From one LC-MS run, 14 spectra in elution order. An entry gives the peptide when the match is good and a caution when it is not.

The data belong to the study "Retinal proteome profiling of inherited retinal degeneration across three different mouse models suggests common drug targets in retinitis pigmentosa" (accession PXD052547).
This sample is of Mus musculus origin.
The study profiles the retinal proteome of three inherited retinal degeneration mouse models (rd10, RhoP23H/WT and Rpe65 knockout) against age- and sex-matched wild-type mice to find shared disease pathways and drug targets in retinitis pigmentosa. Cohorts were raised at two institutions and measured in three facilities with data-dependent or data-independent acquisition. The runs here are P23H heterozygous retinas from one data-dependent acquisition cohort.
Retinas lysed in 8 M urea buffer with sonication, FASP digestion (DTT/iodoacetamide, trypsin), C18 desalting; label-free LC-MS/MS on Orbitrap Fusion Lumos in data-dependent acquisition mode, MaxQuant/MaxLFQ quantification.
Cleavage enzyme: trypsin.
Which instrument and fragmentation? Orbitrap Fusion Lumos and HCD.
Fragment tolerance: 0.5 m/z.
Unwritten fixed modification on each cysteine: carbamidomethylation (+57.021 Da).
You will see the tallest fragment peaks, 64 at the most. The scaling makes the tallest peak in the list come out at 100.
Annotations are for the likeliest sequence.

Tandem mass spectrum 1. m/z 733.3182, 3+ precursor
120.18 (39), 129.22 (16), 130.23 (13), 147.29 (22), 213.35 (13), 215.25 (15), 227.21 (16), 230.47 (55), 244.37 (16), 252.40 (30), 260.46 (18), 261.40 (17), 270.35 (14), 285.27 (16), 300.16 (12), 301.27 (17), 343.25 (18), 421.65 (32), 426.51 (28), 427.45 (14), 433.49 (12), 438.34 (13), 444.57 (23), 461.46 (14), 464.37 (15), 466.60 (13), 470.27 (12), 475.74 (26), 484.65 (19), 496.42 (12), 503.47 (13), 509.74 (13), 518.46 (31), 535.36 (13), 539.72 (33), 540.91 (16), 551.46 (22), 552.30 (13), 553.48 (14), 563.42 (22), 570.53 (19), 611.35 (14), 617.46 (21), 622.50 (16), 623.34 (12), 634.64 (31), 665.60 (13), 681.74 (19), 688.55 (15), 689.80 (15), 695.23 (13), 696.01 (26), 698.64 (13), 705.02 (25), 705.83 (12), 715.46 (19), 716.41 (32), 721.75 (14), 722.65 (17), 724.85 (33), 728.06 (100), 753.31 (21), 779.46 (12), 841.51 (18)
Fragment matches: 147.29 -> y1 | 230.47 -> b2 | 244.37 -> y2-NH3 | 343.25 -> b3 | 426.51 -> b4-H2O | 444.57 -> b4 | 518.46 -> y4 | 728.06 -> y13 2+
Suggested sequence: DNLTLWTSDM[+15.9949]QGDGEEQNK picked at isotope +1, probability 90%
Explained intensity: 23%; Protein: 14-3-3 protein epsilon (Ywhae, P62259); Order not shown by the fragments: D1-N2, L5-W6, T7-E15, E16-N18

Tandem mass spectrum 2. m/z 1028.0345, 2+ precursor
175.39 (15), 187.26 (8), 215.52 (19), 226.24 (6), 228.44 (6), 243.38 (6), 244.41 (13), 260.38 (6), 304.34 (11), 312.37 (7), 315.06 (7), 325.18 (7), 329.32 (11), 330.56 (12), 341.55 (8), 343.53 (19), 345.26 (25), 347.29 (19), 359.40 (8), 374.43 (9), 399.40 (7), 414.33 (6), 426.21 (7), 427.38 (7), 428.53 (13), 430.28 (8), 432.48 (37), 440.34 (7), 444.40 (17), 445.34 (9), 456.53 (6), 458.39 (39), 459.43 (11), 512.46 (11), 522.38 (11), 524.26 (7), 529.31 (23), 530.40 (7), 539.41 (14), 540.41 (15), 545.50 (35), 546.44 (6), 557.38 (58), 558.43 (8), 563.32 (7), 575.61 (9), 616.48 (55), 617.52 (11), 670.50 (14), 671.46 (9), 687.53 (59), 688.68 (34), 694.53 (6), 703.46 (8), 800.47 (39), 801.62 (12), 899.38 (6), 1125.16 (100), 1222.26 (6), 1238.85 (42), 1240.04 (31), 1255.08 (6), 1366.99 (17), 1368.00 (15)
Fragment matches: 175.39 -> y1 | 187.26 -> a2 | 215.52 -> b2 | 304.34 -> y2 | 312.37 -> b3-H2O | 330.56 -> b3 | 414.33 -> y3-H2O | 430.28 -> a4 | 432.48 -> y3 | 440.34 -> b4-H2O | 458.39 -> b4 | 459.43 -> b4 isotope | 529.31 -> a5 | 539.41 -> b5-H2O | 540.41 -> b5-NH3 | 545.50 -> y4 | 546.44 -> y4 isotope | 557.38 -> b5 | 558.43 -> b5 isotope | 616.48 -> y5 | 617.52 -> y5 isotope | 670.50 -> b6-H2O or y6-NH3 | 687.53 -> y6 | 688.68 -> y6 isotope | 800.47 -> y7 | 801.62 -> y7 isotope | 1238.85 -> b11-NH3
Suggested sequence: LTDQVMQNPQ[+0.9840]VLAALQER, probability 80%; else LTDQVMQNPQVLAALQER picked at isotope +1, probability 10%
The extra dalton could be deamidation or an isotope peak.
Protein: Nucleosome assembly protein 1-like 4 (Nap1l4, Q78ZA7)

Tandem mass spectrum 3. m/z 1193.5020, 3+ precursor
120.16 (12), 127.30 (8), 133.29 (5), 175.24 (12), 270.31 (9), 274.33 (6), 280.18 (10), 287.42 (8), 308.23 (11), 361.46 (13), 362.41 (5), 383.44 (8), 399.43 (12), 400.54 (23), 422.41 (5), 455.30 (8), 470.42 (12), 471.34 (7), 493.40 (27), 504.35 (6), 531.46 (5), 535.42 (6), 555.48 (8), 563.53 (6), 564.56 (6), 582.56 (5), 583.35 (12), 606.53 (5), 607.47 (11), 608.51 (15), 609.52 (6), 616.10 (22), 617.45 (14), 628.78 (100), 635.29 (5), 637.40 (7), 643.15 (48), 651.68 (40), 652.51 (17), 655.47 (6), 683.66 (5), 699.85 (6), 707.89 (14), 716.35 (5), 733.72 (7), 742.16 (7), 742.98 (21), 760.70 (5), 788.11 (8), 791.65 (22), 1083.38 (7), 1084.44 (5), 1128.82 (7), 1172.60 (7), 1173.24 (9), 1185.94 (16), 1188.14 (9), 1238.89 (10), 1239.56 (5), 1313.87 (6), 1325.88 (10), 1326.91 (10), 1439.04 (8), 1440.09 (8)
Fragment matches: 120.16 -> imm F | 175.24 -> y1 | 422.41 -> y3 | 493.40 -> y4 | 535.42 -> b5 | 608.51 -> y5 | 609.52 -> y5 isotope | 616.10 -> b11 2+ | 651.68 -> b12 2+ | 655.47 -> b6-NH3 | 707.89 -> b13 2+ | 788.11 -> b14 2+ | 1083.38 -> y19 2+
Suggested sequence: QTFTGHESDINAICFFPN[+0.9840]GEAICTGSDDASCR, probability 35%; else QTFTGHESDIN[+0.9840]AICFFPNGEAICTGSDDASCR, probability 5%
Same sequence; the site is what is uncertain.

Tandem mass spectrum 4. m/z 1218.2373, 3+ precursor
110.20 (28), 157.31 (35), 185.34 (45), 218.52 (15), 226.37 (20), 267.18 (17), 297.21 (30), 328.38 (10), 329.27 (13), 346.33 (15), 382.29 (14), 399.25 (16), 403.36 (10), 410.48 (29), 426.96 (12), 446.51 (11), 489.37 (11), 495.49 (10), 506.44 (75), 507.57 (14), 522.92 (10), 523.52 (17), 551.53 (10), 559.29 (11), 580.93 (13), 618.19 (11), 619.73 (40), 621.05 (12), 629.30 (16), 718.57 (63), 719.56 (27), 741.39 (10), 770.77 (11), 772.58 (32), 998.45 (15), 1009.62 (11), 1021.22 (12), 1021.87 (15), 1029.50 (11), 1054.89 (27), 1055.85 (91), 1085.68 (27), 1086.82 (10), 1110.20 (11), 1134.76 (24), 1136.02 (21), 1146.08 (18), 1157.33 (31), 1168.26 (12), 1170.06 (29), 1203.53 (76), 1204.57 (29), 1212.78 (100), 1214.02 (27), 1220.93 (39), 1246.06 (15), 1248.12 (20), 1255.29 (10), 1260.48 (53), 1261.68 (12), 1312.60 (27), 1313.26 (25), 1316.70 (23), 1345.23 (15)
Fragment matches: 110.20 -> imm H | 157.31 -> a2 | 185.34 -> b2 | 328.38 -> y3-H2O | 346.33 -> y3 | 399.25 -> b4 | 489.37 -> y4-NH3 | 506.44 -> y4 | 507.57 -> y4 isotope | 718.57 -> y6 | 719.56 -> y6 isotope | 998.45 -> b17 2+ | 1029.50 -> b9 | 1085.68 -> y28 3+ | 1134.76 -> y10 | 1157.33 -> y30 3+ | 1168.26 -> b20 2+ | 1203.53 -> b21 2+ | 1220.93 -> y21 2+ | 1255.29 -> y22-H2O 2+ | 1260.48 -> b22 2+ | 1316.70 -> b23 2+ | 1345.23 -> b24 2+
Suggested sequence: AIVDCGFEHPSEVQHECIPQ[+0.9840]AILGMDVLCQAK, probability 65%; else AIVDCGFEHPSEVQ[+0.9840]HECIPQAILGMDVLCQAK, probability 25%
Same sequence; the site is what is uncertain.

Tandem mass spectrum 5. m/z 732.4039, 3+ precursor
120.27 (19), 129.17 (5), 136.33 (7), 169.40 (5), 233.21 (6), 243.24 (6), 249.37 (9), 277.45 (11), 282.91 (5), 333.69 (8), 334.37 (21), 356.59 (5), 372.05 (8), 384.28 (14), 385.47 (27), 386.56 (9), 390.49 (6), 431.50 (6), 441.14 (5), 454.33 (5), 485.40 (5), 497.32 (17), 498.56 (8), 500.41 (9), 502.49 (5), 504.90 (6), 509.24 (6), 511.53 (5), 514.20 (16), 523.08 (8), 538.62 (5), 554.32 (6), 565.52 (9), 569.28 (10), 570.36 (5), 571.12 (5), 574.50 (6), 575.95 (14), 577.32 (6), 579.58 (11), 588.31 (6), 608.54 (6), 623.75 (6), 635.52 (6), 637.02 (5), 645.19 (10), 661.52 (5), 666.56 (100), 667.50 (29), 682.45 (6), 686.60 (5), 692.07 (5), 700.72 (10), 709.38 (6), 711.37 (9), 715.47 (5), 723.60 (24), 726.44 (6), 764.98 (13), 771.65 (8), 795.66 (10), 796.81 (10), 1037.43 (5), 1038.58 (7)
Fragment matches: 120.27 -> imm F | 249.37 -> b4 2+ | 384.28 -> b3 | 385.47 -> y3 | 386.56 -> y3 isotope | 497.32 -> b4 | 523.08 -> b9 2+ | 569.28 -> y5 | 575.95 -> y11 2+ | 579.58 -> b10 2+ | 666.56 -> y6 | 667.50 -> y6 isotope | 700.72 -> b13 2+ | 764.98 -> b14 2+ | 795.66 -> y7 | 796.81 -> b7
Suggested sequence: VFHLPTTTFIGGQEPALPLR picked at isotope +1, probability 85%
Explained intensity: 47%; Protein: 2-oxoglutarate dehydrogenase complex component E1 (Ogdh, Q60597); Order not shown by the fragments: V1-H3, P5-T7, T8-F9, G11-Q13, A16-L17, P18-R20

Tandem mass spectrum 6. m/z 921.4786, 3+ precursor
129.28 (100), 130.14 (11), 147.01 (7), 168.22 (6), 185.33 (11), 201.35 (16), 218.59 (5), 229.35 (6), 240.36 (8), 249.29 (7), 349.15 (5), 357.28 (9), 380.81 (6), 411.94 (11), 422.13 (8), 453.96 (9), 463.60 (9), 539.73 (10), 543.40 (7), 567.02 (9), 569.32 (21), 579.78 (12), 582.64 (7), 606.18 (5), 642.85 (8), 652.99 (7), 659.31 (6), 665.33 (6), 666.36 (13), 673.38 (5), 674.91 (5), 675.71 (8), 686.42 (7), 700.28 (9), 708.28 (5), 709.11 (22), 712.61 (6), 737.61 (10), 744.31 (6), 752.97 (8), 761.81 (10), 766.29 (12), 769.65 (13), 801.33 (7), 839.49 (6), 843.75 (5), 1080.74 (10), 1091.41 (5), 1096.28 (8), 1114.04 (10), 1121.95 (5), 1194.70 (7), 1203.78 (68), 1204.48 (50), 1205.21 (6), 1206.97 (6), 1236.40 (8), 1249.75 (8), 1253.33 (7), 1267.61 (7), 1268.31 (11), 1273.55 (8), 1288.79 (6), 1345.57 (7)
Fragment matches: 129.28 -> y1-H2O | 147.01 -> y1 | 349.15 -> b6 2+ | 357.28 -> b3 | 422.13 -> y4 | 569.32 -> y5 | 666.36 -> y6-H2O | 673.38 -> y12 2+ | 700.28 -> b12-H2O 2+ or b12-NH3 2+ | 709.11 -> b12 2+ | 737.61 -> y13 2+ or b13 2+ | 1345.57 -> y12
Suggested sequence: DLKPENLLIDHQGYIQVTDFGFAK picked at isotope +1, probability 45%; else DLKPENLLIDHQ[+0.9840]GYIQVTDFGFAK, probability 10%; else DLKPENLLIDHQGYIQ[+0.9840]VTDFGFAK, probability 5%

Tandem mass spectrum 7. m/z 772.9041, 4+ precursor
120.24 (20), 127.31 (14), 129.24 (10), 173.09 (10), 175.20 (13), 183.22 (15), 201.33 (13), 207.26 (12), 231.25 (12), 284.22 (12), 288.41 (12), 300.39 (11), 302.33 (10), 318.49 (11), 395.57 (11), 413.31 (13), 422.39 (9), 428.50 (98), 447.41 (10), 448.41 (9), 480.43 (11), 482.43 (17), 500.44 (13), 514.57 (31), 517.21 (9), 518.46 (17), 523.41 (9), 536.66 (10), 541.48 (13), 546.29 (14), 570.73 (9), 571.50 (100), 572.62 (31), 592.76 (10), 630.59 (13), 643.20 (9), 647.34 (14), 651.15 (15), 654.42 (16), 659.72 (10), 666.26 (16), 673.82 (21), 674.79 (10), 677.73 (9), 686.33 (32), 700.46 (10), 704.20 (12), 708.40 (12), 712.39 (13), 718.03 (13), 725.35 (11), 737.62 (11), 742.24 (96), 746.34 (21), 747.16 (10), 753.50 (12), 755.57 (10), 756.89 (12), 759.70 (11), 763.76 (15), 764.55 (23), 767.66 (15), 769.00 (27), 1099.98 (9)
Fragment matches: 120.24 -> imm F | 175.20 -> y1 | 183.22 -> b2-H2O | 201.33 -> b2 | 284.22 -> b3-H2O | 288.41 -> y2 | 302.33 -> b3 | 413.31 -> b4-H2O | 500.44 -> b5-H2O | 514.57 -> y4 | 518.46 -> b5 | 536.66 -> y9 2+ | 571.50 -> y5 | 572.62 -> y5 isotope
Suggested sequence: EATESFASDPILYRPVAVALDTK[+43.0058]GPEIR, probability 40%

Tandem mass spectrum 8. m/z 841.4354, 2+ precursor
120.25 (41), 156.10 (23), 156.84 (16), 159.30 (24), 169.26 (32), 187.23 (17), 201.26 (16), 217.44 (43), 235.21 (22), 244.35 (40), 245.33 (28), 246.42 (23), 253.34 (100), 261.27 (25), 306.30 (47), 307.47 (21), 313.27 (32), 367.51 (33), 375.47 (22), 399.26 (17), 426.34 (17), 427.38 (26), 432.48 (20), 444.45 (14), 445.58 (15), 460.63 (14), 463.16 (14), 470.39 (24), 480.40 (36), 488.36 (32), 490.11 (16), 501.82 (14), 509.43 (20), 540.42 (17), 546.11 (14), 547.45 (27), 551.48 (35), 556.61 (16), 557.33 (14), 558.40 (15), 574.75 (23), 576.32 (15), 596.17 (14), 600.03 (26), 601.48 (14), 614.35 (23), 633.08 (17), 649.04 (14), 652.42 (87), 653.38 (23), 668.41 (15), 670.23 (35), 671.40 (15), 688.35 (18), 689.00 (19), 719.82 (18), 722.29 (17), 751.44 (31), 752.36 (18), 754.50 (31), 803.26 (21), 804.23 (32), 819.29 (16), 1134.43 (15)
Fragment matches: 120.25 -> imm F | 480.40 -> b8 2+ | 488.36 -> b4 | 557.33 -> b5-H2O | 558.40 -> b5-NH3 | 652.42 -> y5 | 653.38 -> y5 isotope | 670.23 -> b6-H2O | 688.35 -> b6 | 803.26 -> b7
Suggested sequence: HRGHSLDRAFQMVK, probability 15%; else SAFLQAFLGNSLGEAR picked at isotope +1, probability 15%

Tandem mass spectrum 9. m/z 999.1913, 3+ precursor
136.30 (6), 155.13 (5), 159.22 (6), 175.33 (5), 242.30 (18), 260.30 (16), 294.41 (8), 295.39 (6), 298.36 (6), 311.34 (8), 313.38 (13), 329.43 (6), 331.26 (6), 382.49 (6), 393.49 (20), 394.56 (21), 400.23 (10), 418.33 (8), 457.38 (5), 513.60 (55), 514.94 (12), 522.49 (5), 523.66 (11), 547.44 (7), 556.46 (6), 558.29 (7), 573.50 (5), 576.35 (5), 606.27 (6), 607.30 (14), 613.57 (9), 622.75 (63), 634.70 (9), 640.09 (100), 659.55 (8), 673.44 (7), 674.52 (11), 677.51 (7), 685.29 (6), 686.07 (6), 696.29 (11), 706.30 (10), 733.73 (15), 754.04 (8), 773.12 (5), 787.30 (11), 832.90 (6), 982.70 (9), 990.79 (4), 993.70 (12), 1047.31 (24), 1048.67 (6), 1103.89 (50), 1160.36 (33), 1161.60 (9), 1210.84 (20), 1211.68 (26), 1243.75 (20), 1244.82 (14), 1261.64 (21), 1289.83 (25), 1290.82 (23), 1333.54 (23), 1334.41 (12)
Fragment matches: no ion series assigned
Suggested sequence: no confident match

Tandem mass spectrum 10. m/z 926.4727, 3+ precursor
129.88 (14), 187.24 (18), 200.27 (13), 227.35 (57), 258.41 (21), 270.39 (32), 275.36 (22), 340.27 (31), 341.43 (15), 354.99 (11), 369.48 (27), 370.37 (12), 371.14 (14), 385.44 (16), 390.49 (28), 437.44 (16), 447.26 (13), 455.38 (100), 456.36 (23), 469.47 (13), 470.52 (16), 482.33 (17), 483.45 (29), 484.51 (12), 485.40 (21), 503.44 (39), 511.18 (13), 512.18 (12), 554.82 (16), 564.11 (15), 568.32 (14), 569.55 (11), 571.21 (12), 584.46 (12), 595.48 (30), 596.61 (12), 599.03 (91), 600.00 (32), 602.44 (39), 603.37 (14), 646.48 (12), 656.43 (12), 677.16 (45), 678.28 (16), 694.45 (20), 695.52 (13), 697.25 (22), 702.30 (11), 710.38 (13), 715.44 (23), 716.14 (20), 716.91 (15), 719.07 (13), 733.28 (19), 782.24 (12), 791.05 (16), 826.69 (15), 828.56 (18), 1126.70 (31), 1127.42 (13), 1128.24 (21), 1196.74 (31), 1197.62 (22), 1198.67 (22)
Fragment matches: 227.35 -> b2 | 275.36 -> y2 | 390.49 -> y3 | 483.45 -> a4 | 485.40 -> y4-H2O | 503.44 -> y4 | 564.11 -> b10 2+ | 568.32 -> b5 | 584.46 -> y5-H2O | 599.03 -> y11 2+ | 602.44 -> y5 | 603.37 -> y5 isotope | 656.43 -> y12 2+ | 677.16 -> b12 2+ | 715.44 -> y6 | 782.24 -> b14-H2O 2+ | 791.05 -> b14 2+ | 828.56 -> y7 | 1126.70 -> b10 | 1196.74 -> y11 | 1197.62 -> y11 isotope
Suggested sequence: ILFHGEGDQEPELDPGDVIIVLDQK picked at isotope +1, probability 85%
Explained intensity: 42%; Protein: DnaJ homolog subfamily A member 4 (Dnaja4, Q9JMC3); Order not shown by the fragments: F3-G5, E6-E10, P11-E12, P15-V18, Q24-K25

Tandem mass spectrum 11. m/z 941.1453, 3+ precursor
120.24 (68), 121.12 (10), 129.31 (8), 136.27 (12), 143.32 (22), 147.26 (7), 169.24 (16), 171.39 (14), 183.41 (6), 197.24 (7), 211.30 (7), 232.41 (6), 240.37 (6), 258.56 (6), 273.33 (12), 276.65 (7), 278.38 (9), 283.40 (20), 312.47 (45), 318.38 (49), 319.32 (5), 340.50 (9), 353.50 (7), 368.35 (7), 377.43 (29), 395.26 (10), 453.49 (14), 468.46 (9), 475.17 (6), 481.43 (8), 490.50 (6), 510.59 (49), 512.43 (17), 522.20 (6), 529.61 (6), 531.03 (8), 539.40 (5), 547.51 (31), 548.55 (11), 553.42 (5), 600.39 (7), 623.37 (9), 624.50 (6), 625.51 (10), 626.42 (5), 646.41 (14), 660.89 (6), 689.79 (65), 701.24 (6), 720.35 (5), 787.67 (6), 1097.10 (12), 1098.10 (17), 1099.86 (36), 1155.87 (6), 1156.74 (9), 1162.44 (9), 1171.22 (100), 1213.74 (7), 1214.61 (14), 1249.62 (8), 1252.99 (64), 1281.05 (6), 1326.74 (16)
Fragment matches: 120.24 -> imm F | 129.31 -> y1-H2O | 136.27 -> imm Y | 143.32 -> a2 | 147.26 -> y1 | 171.39 -> b2 | 318.38 -> b3 | 377.43 -> y3 | 453.49 -> a4 | 481.43 -> b4 | 490.50 -> y4 | 529.61 -> y5-H2O | 547.51 -> y5 | 548.55 -> y5 isotope | 646.41 -> y6 | 689.79 -> y12 2+ | 1162.44 -> y20-H2O 2+ | 1171.22 -> y20 2+ | 1252.99 -> y21 2+
Suggested sequence: GLFYFDNSFRPVPLEQ[+0.9840]TYVGITEK, probability 45%; else GLFYFDNSFRPVPLEQTYVGITEK picked at isotope +1, probability 35%; else GLFYFDN[+0.9840]SFRPVPLEQTYVGITEK, probability 10%
Protein: U5 small nuclear ribonucleoprotein 200 kDa helicase (Snrnp200, Q6P4T2)

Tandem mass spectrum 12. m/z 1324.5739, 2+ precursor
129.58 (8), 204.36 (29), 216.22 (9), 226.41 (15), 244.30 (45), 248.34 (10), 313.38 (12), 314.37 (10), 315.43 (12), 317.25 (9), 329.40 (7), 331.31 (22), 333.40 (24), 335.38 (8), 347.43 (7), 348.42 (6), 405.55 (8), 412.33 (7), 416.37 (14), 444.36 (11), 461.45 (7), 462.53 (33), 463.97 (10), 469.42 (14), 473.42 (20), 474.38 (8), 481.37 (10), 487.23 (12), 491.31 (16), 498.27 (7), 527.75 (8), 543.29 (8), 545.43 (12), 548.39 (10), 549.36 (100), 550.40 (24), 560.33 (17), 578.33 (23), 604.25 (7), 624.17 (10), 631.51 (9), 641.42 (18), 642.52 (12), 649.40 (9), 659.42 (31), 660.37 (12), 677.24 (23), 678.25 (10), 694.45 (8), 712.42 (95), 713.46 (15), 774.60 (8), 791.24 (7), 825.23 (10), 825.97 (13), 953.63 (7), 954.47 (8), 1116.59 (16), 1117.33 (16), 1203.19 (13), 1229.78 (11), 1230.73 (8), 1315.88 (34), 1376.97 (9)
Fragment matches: 204.36 -> y2 | 216.22 -> a2 | 226.41 -> b2-H2O | 244.30 -> b2 | 313.38 -> b3-H2O | 331.31 -> b3 | 333.40 -> y3 | 444.36 -> y4-H2O | 462.53 -> y4 | 473.42 -> b4-H2O | 491.31 -> b4 | 549.36 -> y5 | 560.33 -> b5-H2O | 578.33 -> b5 | 649.40 -> a6 | 659.42 -> b6-H2O | 677.24 -> b6 | 678.25 -> b6 isotope | 694.45 -> y6-H2O | 712.42 -> y6 | 713.46 -> y6 isotope | 774.60 -> b7-NH3 | 791.24 -> b7 | 953.63 -> y8 | 954.47 -> b8 | 1116.59 -> y9 | 1229.78 -> y10 | 1230.73 -> y10 isotope | 1376.97 -> y11
Suggested sequence: NESCSVNYTTDFIYQLYSEEGK picked at isotope +1, probability 80%; else NESCSVNYTTDFIYQ[+0.9840]LYSEEGK, probability 5%
The extra dalton could be deamidation or an isotope peak.
Protein: ATP-dependent 6-phosphofructokinase, platelet type (Pfkp, Q9WUA3)

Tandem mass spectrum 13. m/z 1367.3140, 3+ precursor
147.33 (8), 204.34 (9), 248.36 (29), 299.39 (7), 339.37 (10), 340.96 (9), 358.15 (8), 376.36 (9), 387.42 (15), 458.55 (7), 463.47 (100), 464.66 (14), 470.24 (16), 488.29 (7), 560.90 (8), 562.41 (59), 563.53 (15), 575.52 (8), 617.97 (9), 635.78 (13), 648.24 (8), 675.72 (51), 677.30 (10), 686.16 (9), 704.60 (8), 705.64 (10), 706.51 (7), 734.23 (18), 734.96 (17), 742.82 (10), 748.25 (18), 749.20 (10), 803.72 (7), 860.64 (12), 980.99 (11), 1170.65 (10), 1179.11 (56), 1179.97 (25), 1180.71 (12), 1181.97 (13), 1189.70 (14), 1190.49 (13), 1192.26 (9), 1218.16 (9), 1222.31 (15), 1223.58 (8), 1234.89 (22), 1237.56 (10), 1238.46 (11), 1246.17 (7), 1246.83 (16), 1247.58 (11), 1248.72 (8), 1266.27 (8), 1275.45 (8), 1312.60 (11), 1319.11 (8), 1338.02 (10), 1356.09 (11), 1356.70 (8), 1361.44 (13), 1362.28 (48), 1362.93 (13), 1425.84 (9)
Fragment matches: 147.33 -> y1 | 248.36 -> y2 | 339.37 -> b3 | 376.36 -> y3 | 463.47 -> y4 | 464.66 -> y4 isotope | 562.41 -> y5 | 563.53 -> y5 isotope | 617.97 -> y11 2+ | 675.72 -> y6 | 803.72 -> y7 | 860.64 -> y8 | 1180.71 -> b22-H2O 2+ | 1189.70 -> b22 2+ | 1222.31 -> y23 2+ | 1234.89 -> y11 | 1246.17 -> b23 2+ | 1361.44 -> precursor-H2O 3+
Suggested sequence: QPLQFHVFDAEDGATSPSSDTFLGSTECTLGQIVSQTK picked at isotope +1, probability 85%
Explained intensity: 41%; Protein: Copine-6 (Cpne6, Q9Z140); Order not shown by the fragments: Q1-L3, Q4-T15, S16-F22, G24-E27, C28-L30

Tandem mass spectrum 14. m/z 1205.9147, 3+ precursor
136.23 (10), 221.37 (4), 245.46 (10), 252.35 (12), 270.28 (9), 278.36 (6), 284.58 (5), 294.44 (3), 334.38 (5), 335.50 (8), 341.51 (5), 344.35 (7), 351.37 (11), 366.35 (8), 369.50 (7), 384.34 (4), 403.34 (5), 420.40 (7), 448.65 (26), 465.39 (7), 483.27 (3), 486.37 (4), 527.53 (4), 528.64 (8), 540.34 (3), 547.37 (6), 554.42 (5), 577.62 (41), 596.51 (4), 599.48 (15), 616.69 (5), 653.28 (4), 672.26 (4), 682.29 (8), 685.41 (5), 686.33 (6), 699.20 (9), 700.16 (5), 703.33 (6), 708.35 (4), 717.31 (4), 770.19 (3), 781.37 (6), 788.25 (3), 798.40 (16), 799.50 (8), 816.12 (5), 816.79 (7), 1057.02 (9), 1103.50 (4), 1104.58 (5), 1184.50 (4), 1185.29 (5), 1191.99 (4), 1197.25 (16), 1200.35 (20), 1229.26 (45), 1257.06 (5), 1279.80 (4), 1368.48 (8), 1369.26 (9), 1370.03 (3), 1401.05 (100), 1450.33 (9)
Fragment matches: 136.23 -> imm Y | 294.44 -> y2 | 334.38 -> b3 | 448.65 -> b4 | 527.53 -> b5-H2O | 528.64 -> b5-NH3 | 577.62 -> y4 | 599.48 -> b6-NH3 | 616.69 -> b6 | 816.79 -> b8 | 1200.35 -> precursor-H2O 3+ | 1229.26 -> y21 2+ | 1401.05 -> y24 2+ | 1450.33 -> y25 2+
Suggested sequence: IGYNPATVPFVPISGWHGDNM[+15.9949]LEPSPN[+0.9840]MPWFK, probability 40%; else IGYNPATVPFVPISGWHGDN[+0.9840]M[+15.9949]LEPSPNMPWFK, probability 35%
Same sequence; the site is what is uncertain.